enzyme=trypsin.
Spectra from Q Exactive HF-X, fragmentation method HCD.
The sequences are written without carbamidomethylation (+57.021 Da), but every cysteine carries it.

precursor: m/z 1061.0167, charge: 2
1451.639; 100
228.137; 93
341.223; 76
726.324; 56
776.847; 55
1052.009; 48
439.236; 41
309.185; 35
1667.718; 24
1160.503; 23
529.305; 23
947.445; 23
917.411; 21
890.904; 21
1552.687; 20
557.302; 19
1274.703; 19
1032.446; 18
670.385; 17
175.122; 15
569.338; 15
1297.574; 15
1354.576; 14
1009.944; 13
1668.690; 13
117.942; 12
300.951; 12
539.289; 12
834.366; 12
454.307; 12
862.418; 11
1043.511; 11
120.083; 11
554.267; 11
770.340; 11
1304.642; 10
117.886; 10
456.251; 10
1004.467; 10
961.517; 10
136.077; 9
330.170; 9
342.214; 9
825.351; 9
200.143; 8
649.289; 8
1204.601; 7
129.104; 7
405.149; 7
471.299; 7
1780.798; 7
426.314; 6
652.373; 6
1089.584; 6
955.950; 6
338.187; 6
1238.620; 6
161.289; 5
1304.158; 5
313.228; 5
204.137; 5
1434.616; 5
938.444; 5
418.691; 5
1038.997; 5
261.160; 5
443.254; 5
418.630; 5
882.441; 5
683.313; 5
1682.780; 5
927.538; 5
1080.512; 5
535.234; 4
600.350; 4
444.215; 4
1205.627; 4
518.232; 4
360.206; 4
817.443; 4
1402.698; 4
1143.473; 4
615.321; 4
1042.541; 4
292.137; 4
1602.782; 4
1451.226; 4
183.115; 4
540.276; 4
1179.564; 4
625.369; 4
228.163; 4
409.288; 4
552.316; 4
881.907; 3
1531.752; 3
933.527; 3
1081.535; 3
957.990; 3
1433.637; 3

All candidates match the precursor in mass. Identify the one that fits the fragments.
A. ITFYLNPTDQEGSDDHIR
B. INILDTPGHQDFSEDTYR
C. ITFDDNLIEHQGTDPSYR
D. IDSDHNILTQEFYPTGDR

B = INILDTPGHQDFSEDTYR.

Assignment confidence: confident, 99%
Marked peaks: 1451.639 y12 | 228.137 b2 | 341.223 b3 | 726.324 y12^2+ | 776.847 y13^2+ | 1052.009 precursor-H2O^2+ | 439.236 y3 | 1667.718 y14 | 1160.503 y9 | 947.445 y16^2+ | 917.411 y7 | 890.904 y15^2+ | 1552.687 y13 | 1032.446 y8 | 670.385 b6 | 175.122 y1 | 569.338 b5 | 1297.574 y10 | 1354.576 y11 | 834.366 y14^2+ | 454.307 b4 | 120.083 F immonium | 554.267 y4 | 770.340 y6 | 456.251 int NILD | 1004.467 y17^2+ | 961.517 b9 | 136.077 Y immonium | 330.170 int LDT | 825.351 y14-H2O^2+ | 200.143 a2 | 649.289 y10^2+ | 1204.601 b11 | 1780.798 y15 | 426.314 a4 | 652.373 b6-H2O | 1089.584 b10 | 338.187 y2 | 313.228 a3 | 1434.616 y12-NH3 | 938.444 y16-H2O^2+ | 443.254 int ILDT | 683.313 y5 | 1682.780 b15 | 535.234 int PGHQD | 1143.473 y9-NH3 | 552.316 b5-NH3 | 881.907 y15-H2O^2+ | 933.527 a9 | 1433.637 y12-H2O